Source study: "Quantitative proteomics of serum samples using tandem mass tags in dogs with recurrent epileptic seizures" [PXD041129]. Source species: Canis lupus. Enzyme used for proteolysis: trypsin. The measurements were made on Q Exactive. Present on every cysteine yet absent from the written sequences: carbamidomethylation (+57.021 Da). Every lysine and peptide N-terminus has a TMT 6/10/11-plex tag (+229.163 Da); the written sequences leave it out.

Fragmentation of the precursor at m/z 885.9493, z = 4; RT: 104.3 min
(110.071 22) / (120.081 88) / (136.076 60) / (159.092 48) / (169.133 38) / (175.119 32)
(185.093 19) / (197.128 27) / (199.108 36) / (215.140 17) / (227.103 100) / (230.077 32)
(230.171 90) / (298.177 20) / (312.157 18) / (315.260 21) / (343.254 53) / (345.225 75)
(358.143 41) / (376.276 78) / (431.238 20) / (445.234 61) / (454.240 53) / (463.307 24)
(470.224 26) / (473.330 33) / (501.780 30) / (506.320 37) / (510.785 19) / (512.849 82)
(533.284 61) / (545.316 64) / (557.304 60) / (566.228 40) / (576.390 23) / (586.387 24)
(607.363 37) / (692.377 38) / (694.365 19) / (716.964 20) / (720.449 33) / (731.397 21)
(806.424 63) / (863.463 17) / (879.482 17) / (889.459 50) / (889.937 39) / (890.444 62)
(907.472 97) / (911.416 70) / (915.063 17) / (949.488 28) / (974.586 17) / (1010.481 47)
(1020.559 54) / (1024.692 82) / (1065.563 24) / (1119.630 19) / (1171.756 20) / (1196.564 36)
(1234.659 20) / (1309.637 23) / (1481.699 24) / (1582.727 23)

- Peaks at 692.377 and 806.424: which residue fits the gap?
  With a residue mass of 114.043, asparagine (N) matches the gap of 114.047.

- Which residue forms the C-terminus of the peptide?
  Arginine, R.

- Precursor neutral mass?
  It comes to 3539.768 Da, via (m/z − 1.00728) × 4.

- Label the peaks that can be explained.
  175.119 (y1 +R); 345.225 (y3 +GI); 557.304 (y5 +PN[+0.9840]); 694.365 (y6 +H); 911.416 (y8 +GC); 1010.481 (y9 +V); 1196.564 (y10 +W); 1309.637 (y11 +L); 1481.699 (y13 +GD); 1582.727 (y14 +T); 889.937 (y16^2 +PV); 545.316 (b3 +SLD); 692.377 (b4 +F); 806.424 (b5 +N); 907.472 (b6 +T); 1020.559 (b7 +L); 1119.630 (b8 +V); 1234.659 (b9 +D); 889.459 (b6-H2O); 890.444 (b6-NH3); 879.482 (a6); 169.133 (int PV-CO); 197.128 (int PV); 215.140 (int TL); 230.077 (int DN); 298.177 (int PVT); 312.157 (int VDP); 470.224 (int PVTGD); 110.071 (imm(H)); 120.081 (imm(F)); 159.092 (imm(W)); 230.171 (cleaved tag)

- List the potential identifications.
  #1 SLDFNTLVDNISVDPVTGDLWVGCHPN[+0.9840]GIR: 98%